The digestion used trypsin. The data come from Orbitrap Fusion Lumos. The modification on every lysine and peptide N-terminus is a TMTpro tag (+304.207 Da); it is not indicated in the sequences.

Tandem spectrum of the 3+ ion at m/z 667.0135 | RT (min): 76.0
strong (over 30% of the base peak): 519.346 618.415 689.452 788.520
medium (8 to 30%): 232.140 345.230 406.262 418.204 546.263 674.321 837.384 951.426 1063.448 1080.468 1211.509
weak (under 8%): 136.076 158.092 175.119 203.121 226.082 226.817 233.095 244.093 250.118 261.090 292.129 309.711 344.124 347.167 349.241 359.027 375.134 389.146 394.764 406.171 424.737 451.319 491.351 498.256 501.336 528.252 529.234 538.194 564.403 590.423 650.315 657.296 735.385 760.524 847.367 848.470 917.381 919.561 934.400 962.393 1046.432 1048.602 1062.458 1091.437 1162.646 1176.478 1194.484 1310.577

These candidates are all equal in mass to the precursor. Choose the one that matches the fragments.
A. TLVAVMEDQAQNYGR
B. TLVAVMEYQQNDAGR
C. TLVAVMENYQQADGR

The answer is TLVAVMENYQQADGR, option C.

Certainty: 99%
Marked peaks: y1+ = 175.119 | y2+ = 232.140 | y3+ = 347.167 | y4+ = 418.204 | y5+ = 546.263 | y6+ = 674.321 | y7+ = 837.384 | y8+ = 951.426 | y9+ = 1080.468 | y10+ = 1211.509 | y11+ = 1310.577 | b1+ = 406.262 | b2+ = 519.346 | b3+ = 618.415 | b4+ = 689.452 | b5+ = 788.520 | b6+ = 919.561 | b7+ = 1048.602 | b8+ = 1162.646 | y1-NH3+ = 158.092 | y5-H2O+ = 528.252 | y5-NH3+ = 529.234 | y6-NH3+ = 657.296 | y8-NH3+ = 934.400 | y9-H2O+ = 1062.458 | y9-NH3+ = 1063.448 | y10-NH3+ = 1194.484 | b2-H2O+ = 501.336 | a2+ = 491.351 | a3+ = 590.423 | a5+ = 760.524 | int. EN-H2O = 226.082 | int. ME-CO = 233.095 | int. EN = 244.093 | int. ME = 261.090 | int. YQ = 292.129 | int. MEN = 375.134 | int. NYQ = 406.171 | int. MENY = 538.194 | imm. Y = 136.076